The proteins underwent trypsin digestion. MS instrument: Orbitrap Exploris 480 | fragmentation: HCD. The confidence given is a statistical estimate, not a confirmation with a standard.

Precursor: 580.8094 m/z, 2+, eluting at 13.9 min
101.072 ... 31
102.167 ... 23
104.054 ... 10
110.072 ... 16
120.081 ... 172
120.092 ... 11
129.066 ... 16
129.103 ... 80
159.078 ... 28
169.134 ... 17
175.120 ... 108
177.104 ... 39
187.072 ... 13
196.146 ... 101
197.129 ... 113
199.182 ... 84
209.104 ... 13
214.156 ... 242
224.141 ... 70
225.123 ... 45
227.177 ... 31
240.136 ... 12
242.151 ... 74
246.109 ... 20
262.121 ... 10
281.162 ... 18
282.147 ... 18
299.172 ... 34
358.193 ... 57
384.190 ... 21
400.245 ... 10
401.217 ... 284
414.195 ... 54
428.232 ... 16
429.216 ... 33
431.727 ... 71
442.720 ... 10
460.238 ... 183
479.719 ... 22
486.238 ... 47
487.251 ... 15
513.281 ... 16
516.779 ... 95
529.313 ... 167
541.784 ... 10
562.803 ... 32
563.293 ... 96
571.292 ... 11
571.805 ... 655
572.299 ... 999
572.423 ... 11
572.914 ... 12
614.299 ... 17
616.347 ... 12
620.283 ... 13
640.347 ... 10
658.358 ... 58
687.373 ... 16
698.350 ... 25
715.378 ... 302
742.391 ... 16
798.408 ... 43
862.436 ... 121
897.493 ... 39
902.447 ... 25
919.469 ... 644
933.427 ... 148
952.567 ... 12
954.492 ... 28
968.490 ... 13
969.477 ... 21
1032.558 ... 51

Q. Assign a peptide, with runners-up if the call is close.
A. QLGFGEKPER (0.99)

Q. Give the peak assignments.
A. [(101.07, "a1"), (120.08, "immonium F"), (159.08, "GE-CO internal"), (175.12, "y1"), (187.07, "GE internal"), (214.16, "a2"), (224.14, "b2-H2O"), (225.12, "b2-NH3"), (242.15, "b2"), (262.12, "GFG internal"), (281.16, "b3-H2O"), (282.15, "b3-NH3"), (299.17, "b3"), (358.19, "y6++"), (384.19, "y3-NH3"), (401.22, "y3"), (428.23, "b4-H2O"), (429.22, "b4-NH3"), (431.73, "y7++"), (460.24, "y8++"), (486.24, "b5-NH3"), (516.78, "y9++"), (529.31, "y4"), (571.81, "precursor-H2O++"), (572.30, "precursor-NH3++"), (614.30, "b6-H2O"), (640.35, "y5-H2O"), (658.36, "y5"), (698.35, "y6-NH3"), (715.38, "y6"), (742.39, "b7-H2O"), (902.45, "y8-NH3"), (919.47, "y8"), (968.49, "b9-H2O"), (969.48, "b9-NH3"), (1032.56, "y9")]

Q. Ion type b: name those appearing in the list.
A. b2 and b3.